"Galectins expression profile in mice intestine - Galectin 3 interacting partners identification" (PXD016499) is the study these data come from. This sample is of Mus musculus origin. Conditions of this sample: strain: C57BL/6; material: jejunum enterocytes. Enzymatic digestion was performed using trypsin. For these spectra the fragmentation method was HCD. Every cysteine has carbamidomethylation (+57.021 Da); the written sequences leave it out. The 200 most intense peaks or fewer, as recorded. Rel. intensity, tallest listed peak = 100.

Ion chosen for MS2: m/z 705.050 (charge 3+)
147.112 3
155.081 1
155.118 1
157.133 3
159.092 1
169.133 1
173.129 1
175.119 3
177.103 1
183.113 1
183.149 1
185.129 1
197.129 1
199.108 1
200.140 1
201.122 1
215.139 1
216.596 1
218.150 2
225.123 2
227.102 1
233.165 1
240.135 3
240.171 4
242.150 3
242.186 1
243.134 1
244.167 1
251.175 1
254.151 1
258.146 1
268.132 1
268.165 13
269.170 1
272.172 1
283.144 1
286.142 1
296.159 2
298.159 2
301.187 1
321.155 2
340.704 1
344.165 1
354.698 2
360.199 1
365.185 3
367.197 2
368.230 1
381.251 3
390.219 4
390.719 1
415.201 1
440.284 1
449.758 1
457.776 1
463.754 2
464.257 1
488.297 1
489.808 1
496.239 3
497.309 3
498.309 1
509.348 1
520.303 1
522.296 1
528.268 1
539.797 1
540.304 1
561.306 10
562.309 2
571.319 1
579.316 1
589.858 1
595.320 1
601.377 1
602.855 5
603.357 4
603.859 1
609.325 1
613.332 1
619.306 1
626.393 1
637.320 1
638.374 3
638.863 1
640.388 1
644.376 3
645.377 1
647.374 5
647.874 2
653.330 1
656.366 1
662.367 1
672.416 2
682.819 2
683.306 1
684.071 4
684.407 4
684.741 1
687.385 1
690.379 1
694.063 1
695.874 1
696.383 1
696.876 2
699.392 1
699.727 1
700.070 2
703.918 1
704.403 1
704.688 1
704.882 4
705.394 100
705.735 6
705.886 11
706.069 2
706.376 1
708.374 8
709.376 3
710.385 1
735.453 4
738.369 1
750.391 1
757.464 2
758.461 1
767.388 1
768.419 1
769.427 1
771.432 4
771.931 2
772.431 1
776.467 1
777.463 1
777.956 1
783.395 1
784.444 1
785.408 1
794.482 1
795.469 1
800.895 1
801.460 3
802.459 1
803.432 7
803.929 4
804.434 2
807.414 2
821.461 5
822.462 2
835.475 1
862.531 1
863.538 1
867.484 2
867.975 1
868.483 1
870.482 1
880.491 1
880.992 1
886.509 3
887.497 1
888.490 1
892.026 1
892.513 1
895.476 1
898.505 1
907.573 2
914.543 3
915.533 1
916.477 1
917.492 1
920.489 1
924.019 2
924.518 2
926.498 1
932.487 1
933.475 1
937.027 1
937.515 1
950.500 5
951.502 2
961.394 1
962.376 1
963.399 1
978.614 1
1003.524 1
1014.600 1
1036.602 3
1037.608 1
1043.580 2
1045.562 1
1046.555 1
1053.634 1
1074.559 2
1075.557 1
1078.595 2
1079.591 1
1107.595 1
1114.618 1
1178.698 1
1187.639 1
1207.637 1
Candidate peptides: {"RFPHGIAFLADYAHSLGLK": "90%"}
Modifications: none; Monoisotopic mass: 2112.1269 Da; Backbone bonds with an ion: 9 of 18; Protein's organism: Mus musculus; Measured neutral mass: 2112.128 Da; Order taken from the database: R1-P3, H4-G5, Y12-L18
Fragment assignments: 147.11 [y1+ +K]; 888.49 [y8+]; 1003.52 [y9+ +D]; 1074.56 [y10+ +A]; 1187.64 [y11+ +L]; 201.12 [b3++ +RFP]; 595.32 [b5+ +HG]; 298.16 [b5++]; 354.70 [b6++ +I]; 390.22 [b7++ +A]; 926.50 [b8+ +F]; 463.75 [b8++]; 520.30 [b9++ +L]; 613.33 [b11++ +AD]; 242.19 [y2-H2O+]; 870.48 [y8-H2O+]; 690.38 [b6-H2O+]; 1207.64 [b11-H2O+]; 898.51 [a8+]; 390.72 [b7++ 13C]; 464.26 [b8++ 13C]; 1075.56 [y10+ 13C]